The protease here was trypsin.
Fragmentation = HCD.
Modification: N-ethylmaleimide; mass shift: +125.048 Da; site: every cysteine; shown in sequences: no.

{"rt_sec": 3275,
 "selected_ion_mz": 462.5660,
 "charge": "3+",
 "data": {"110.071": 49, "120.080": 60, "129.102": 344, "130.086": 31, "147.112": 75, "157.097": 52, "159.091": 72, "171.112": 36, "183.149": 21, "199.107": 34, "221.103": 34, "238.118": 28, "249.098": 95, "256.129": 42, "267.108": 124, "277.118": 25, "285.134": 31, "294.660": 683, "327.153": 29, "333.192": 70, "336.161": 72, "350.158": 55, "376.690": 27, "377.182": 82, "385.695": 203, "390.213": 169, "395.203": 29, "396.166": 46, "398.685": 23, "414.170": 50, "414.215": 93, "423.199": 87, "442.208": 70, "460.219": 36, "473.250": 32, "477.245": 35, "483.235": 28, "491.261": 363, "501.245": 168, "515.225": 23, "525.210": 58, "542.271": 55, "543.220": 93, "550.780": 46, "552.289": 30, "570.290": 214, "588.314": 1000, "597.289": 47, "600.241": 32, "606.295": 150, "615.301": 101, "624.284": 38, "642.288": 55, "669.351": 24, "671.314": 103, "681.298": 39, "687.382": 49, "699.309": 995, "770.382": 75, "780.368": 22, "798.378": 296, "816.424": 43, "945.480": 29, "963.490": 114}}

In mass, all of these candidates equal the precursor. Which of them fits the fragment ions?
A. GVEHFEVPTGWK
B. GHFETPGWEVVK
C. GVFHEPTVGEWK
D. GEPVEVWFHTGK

GVEHFEVPTGWK, option A. b and y ions matched in the spectrum: 16 for A, 1 for B, 6 for C and 1 for D.

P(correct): 0.99
Ions assigned:
immonium H 110.071
immonium F 120.080
a2 129.102
y1-17 130.086
y1 147.112
b2 157.097
immonium W 159.091
int. PT-28 171.112
int. PT 199.107
int. PTG-18 238.118
int. EH-18 249.098
int. PTG 256.129
int. EH 267.108
int. FE 277.118
int. HF 285.134
y5^2 294.660
y2 333.192
b6^2 350.158
y3 390.213
a4 395.203
b4 423.199
int. PTGW 442.208
y4-18 473.250
y4 491.261
y9-17^2 542.271
int. EHFE 543.220
y9^2 550.780
y5 588.314
y10-18^2 606.295
y10^2 615.301
a6 671.314
b6-18 681.298
y6 687.382
b6 699.309
a7 770.382
b7-18 780.368
b7 798.378
y7 816.424
y8-18 945.480
y8 963.490